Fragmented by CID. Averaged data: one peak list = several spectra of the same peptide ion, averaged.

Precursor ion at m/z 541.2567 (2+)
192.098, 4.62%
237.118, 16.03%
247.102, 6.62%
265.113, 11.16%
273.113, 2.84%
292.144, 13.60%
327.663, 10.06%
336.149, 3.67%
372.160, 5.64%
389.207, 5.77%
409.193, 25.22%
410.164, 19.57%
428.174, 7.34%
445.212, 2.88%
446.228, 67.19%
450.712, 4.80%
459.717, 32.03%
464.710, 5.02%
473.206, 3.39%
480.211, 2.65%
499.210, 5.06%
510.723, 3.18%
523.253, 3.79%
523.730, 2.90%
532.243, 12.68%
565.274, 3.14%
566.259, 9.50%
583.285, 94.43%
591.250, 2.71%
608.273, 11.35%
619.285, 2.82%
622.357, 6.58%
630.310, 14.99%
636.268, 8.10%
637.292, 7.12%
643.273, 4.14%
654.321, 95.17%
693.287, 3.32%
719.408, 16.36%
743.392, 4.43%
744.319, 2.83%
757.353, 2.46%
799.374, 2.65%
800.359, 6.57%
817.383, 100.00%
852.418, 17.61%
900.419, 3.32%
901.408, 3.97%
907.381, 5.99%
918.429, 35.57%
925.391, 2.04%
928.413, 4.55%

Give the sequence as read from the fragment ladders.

With m/z 541.2567 and charge 2+, the precursor has a neutral mass of 1080.499 Da.

The y ladder begins at 19.018 (water plus a proton) and is read from the C-terminus:
y? 389.207: +370.189 = an unassigned stretch
y? 446.228: +57.021 = G
y? 583.285: +137.057 = H
y? 654.321: +71.036 = A
y? 817.383: +163.062 = Y
y? 918.429: +101.046 = T
What remains between the final y ion and the whole peptide (MH+)? 163.08 = Y

With a proton (1.007) as the starting point, the b ladder from the N-terminus reads:
b2 265.113: +264.106 = a gap that fits T + Y (order open)
b3 428.174: +163.061 = Y
b4 499.210: +71.036 = A
b5 636.268: +137.058 = H
b6 693.287: +57.019 = G
b8 907.381: +214.094 = a gap that fits D + V (order open)
(MH+ - H2O) less the final b ion: 156.11 = R

Putting the steps together: YTYAHG[214.094]R. This is not a full sequence.

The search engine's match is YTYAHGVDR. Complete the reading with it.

- VD: calculated 214.095, observed 214.094
The whole peptide comes to 1080.499 Da, against 1080.499 measured.

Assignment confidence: almost certain
Assignments:
817.383 → y_7
654.321 → y_6
583.285 → y_5
446.228 → y_4
918.429 → y_8
459.717 → y_8++
409.193 → y_7++
410.164 → b_3-H2O
237.118 → a_2
292.144 → y_5++
532.243 → parent-H2O++
608.273 → a_5
265.113 → b_2
327.663 → y_6++
566.259 → y_5-NH3
636.268 → b_5
428.174 → b_3
637.292 → y_6-NH3
247.102 → b_2-H2O
800.359 → y_7-NH3
907.381 → b_8
389.207 → y_3
372.160 → internal-YAH
499.210 → b_4
450.712 → y_8-H2O++
901.408 → y_8-NH3
336.149 → internal-TYA
473.206 → internal-TYAH
900.419 → y_8-H2O
693.287 → b_6
565.274 → y_5-H2O
273.113 → y_2-NH3
799.374 → y_7-H2O